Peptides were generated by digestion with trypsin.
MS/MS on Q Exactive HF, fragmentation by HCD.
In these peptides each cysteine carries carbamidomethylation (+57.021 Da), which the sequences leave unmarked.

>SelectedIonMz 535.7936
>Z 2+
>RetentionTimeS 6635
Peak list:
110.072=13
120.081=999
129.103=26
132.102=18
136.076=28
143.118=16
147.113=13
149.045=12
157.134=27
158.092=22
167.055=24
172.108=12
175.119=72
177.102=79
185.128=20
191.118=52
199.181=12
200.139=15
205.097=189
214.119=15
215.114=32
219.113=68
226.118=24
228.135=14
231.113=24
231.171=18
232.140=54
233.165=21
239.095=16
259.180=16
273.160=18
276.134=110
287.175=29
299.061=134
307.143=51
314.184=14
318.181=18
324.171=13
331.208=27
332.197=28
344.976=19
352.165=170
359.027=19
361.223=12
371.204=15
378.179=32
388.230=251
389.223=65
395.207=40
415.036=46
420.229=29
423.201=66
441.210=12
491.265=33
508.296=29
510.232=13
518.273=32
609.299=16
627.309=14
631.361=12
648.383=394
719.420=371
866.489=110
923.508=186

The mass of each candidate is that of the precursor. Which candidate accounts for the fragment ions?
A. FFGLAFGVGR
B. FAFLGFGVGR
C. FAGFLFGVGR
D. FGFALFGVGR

D

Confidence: confident
Assigned peaks: 120.081 F immonium; 157.134 int(AL-CO); 158.092 y1-NH3; 175.119 y1; 177.102 a2; 185.128 int(AL); 191.118 int(FA-CO); 205.097 b2; 214.119 int(GVG); 215.114 y2-NH3; 219.113 int(FA); 232.140 y2; 276.134 int(GFA); 314.184 y3-NH3; 318.181 int(LFG); 324.171 a3; 331.208 y3; 332.197 int(FAL); 352.165 b3; 371.204 y4-NH3; 388.230 y4; 395.207 a4; 423.201 b4; 518.273 b5-H2O; 631.361 y6-NH3; 648.383 y6; 719.420 y7; 866.489 y8; 923.508 y9